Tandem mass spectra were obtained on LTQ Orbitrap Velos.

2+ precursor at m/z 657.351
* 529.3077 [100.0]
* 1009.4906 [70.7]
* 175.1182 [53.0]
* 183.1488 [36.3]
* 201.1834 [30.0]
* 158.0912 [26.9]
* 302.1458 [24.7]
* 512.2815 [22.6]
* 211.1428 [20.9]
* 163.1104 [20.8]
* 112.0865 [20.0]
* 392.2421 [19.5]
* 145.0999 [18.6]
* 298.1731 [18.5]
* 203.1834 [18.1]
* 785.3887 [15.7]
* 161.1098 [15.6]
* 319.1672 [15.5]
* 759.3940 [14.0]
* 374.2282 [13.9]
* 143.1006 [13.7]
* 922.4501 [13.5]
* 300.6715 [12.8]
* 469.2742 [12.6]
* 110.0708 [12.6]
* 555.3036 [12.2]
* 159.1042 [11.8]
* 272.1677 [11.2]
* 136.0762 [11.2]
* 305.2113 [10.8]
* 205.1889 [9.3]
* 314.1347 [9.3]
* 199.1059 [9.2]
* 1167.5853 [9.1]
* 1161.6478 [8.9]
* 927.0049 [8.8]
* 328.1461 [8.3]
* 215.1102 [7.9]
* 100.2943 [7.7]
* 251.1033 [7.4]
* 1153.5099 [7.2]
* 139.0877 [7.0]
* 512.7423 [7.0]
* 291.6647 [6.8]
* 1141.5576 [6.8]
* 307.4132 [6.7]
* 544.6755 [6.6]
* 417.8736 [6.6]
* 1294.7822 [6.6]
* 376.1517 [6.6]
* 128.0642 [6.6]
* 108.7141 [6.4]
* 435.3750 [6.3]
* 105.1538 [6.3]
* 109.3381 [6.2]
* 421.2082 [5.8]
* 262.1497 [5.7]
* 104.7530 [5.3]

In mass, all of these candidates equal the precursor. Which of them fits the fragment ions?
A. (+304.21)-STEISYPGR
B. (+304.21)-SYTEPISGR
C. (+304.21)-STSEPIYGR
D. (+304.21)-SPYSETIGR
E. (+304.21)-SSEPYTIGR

Answer: B ((+304.21)-SYTEPISGR).

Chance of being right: 99%
Fragment annotation:
112.0865 immonium R-NH3
136.0762 immonium Y
158.0912 y1-NH3+
175.1182 y1+
215.1102 y2-NH3+
298.1731 internal PIS
302.1458 y3-NH3+
305.2113 cleaved tag
319.1672 y3+
328.1461 internal TEP
392.2421 b1+
512.2815 y5-NH3+
529.3077 y5+
555.3036 b2+
759.3940 y7+
785.3887 b4+
922.4501 y8+